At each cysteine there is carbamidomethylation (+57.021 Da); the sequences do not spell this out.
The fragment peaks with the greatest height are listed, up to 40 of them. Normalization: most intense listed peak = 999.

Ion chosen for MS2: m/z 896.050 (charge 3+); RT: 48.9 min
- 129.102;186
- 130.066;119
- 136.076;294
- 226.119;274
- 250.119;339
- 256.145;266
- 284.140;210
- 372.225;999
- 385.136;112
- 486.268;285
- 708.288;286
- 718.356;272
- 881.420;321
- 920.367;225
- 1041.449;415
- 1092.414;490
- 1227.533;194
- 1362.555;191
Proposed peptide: NYCRNPDGDVNGPWCYTMNPQK
Probability correct: 0.90
Share of listed intensity explained: 98% | Bond coverage: 10 of 21 | Source protein: Plasminogen (PLG, P80010) | Location: 57-78
Annotated peaks:
  372.225 y3
  486.268 y4
  718.356 y6
  881.420 y7
  1041.449 y8
  1227.533 y9
  708.288 b5
  920.367 b7
  1092.414 b9
  1362.555 b12
  129.102 y1-H2O
  250.119 a2
  226.119 internal-PQ
  256.145 internal-PW-CO
  284.140 internal-PW
  385.136 internal-PDGD
  136.076 Y immonium

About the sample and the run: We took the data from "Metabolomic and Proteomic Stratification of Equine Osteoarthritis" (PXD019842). The analysed material came from Equus caballus. Sample conditions: material: synovial fluid; extract: ProteoMiner depleted. Protease used: trypsin. The experiment used Q Exactive as its mass spectrometer.